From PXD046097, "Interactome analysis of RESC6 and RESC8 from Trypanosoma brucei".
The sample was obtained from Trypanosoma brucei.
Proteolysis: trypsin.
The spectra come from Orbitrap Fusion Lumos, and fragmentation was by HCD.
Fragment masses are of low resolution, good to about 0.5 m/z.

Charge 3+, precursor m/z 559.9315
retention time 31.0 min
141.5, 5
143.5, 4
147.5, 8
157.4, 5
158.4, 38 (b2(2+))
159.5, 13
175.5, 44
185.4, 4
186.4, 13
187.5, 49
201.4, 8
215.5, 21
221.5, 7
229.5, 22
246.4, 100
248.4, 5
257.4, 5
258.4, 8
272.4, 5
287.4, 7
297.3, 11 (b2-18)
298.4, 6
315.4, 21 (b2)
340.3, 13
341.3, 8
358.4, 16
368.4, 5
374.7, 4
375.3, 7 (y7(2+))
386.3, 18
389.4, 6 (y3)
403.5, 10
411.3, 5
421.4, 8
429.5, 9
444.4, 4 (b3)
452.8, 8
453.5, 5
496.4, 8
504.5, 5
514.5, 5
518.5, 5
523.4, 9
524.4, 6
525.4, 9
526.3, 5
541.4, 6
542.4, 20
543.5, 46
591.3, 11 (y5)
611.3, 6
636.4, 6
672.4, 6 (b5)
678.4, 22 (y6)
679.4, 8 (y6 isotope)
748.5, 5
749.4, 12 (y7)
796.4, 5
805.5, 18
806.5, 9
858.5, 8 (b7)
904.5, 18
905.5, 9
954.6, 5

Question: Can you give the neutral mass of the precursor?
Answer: 1676.773 Da, calculated as (m/z − 1.00728) × 3.

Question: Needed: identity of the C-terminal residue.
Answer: Lysine (K)

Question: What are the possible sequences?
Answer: WKEDLADAASSDNQK - firm, 99%

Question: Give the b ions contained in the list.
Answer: b2, b3, b5 and b7.

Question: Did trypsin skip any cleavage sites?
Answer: missed=1; after K2.

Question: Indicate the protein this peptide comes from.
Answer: ATP synthase subunit gamma, mitochondrial (ATPF1G, A0A161CFW5), residues 183 to 197 (shared; other genes: 1).